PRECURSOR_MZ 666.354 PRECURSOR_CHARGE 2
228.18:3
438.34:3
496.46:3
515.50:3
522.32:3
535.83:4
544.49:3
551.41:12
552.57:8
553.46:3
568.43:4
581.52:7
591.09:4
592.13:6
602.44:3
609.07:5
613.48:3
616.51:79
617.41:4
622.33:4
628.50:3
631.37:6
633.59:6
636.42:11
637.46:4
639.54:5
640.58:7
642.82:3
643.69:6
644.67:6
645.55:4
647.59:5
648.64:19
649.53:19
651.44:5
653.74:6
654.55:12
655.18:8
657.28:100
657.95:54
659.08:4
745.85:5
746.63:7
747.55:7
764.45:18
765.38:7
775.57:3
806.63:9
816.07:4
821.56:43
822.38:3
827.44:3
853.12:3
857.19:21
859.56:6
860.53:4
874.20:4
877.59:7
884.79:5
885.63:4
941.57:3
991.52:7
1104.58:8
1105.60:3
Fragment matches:
- precursor-H2O²⁺, 657.28
- y6, 764.45
- b5-NH3, 551.41
- y5, 636.42
- y9, 1104.58
- y7, 877.59
- y6 M+1, 765.38
- y8, 991.52
- y7-H2O, 859.56
- y5 M+1, 637.46
- b5, 568.43
- b4-NH3, 438.34
- y10²⁺, 602.44
- y9 M+1, 1105.60
- y4, 522.32
- b2, 228.18
Leading candidate: QVLNIQNNFNK
Probability correct: 0.99
Modifications: none
Elemental formula: C58H94N18O18
Explained intensity: 31%
Bond coverage: 7 of 10
Observed mass: 1330.693 Da

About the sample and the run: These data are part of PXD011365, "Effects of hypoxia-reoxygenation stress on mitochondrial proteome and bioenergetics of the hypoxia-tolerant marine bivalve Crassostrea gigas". organism=Magallana gigas. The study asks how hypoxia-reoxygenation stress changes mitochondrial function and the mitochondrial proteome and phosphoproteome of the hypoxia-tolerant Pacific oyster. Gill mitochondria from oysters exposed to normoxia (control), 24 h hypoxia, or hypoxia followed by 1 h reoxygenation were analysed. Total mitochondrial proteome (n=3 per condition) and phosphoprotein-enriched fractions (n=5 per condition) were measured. The sample: material: gill mitochondria; extract: phosphoprotein-enriched mitochondrial proteins. Proteins were digested with trypsin. Fragmentation was done with CID. Expect fragment mass errors of up to 0.5 m/z.